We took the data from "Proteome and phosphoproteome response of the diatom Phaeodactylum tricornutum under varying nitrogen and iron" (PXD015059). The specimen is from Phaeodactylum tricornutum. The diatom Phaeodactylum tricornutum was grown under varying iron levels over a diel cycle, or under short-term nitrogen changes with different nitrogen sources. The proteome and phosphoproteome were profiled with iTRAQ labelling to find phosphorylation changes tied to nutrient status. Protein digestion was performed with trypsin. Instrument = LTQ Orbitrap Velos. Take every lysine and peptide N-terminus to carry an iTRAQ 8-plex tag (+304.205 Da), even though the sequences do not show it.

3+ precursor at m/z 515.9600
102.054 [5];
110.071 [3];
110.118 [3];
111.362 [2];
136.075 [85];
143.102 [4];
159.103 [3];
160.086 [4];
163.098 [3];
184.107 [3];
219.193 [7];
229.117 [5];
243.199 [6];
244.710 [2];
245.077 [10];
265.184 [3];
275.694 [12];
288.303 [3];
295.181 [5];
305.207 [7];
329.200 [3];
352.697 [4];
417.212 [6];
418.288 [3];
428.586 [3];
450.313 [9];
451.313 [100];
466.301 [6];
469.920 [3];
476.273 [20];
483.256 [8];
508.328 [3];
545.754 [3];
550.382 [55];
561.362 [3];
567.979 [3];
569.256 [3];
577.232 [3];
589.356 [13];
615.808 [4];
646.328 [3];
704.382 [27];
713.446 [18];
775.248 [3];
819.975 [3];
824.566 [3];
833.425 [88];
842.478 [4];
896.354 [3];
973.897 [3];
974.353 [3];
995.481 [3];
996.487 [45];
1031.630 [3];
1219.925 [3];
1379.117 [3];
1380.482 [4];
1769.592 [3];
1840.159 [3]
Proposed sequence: GNLDEYVK (99%)
PTMs: only the fixed ones
Precursor error: -5.0 ppm
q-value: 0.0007
Protein: ABC transporter domain-containing protein (PHATRDRAFT_27838, B7G0T6)
Protein positions: 611-618
Taxon: Phaeodactylum tricornutum
Observed mass: 1544.858 Da
Stretches of unproven order: G1-N2
Fragment ions: immonium E at 102.05 | immonium Y at 136.08 | int LD at 229.12 | int DE at 245.08 | y2++ at 275.69 | y1+ at 451.31 | b2+ at 476.27 | y2+ at 550.38 | a3+ at 561.36 | b3+ at 589.36 | b4+ at 704.38 | y3+ at 713.45 | b5+ at 833.43 | y4+ at 842.48 | b6+ at 996.49